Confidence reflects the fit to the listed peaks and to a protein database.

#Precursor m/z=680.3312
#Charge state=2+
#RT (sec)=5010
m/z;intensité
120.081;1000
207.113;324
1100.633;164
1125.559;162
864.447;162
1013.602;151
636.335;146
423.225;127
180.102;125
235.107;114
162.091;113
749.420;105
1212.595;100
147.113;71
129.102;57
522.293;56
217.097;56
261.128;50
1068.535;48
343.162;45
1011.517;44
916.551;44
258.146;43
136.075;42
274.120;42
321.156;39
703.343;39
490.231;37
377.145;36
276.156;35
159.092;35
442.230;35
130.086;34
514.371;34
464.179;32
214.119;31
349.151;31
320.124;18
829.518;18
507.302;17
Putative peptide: FSGGFDINVFEK (secure, 99%)
Modified residues: none
Share of listed intensity explained: 78%
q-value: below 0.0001
Protein's organism: Solanum lycopersicum
Measured neutral mass: 1358.648 Da
Order not fixed by the main ion series: none
Fragment annotation: 120.081 imm F | 129.102 y1-H2O | 130.086 y1-NH3 | 147.113 y1 | 207.113 a2 | 214.119 int NV | 217.097 b2-H2O | 235.107 b2 | 258.146 y2-H2O | 274.120 b3-H2O | 276.156 y2 | 320.124 int GFD | 321.156 a4 | 343.162 int DIN | 349.151 b4 | 377.145 int GGFD | 423.225 y3 | 442.230 int DINV | 490.231 int FDIN | 522.293 y4 | 636.335 y5 | 749.420 y6 | 864.447 y7 | 1011.517 y8 | 1068.535 y9 | 1125.559 y10 | 1212.595 y11

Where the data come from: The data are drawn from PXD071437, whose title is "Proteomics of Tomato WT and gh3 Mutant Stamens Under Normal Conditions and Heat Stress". Sample from Solanum lycopersicum. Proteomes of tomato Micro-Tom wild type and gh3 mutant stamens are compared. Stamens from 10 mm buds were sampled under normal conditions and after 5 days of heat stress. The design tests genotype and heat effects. Sample details: strain: Micro-Tom; material: stamens from 10 mm floral buds. Protease: trypsin. Instrument used: Q Exactive.